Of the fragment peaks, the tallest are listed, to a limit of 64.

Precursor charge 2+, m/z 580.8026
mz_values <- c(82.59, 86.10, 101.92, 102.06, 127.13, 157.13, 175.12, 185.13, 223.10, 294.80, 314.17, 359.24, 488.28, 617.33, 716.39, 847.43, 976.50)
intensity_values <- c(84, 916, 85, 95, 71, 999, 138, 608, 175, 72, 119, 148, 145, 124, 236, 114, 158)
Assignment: ALEMVEEALR, probability 99%
Intensity explained: 85%; Bonds covered: 7 of 9; Protein match: amidase (SMACR_01628, A0A8S8ZWM5); Neutral mass: 1159.591 Da; Order taken from the database: A1-L2, A8-L9
Labelled peaks:
- 157.13: a2
- 86.10: immonium L/I
- 185.13: b2
- 716.39: y6
- 359.24: y3
- 488.28: y4
- 175.12: y1
- 617.33: y5
- 314.17: b3
- 847.43: y7
- 102.06: immonium E

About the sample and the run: The sample originates from Sordaria macrospora. The proteins had been digested by trypsin. MS instrument: Q Exactive HF. Note that fragments of known charge are reported as if singly charged.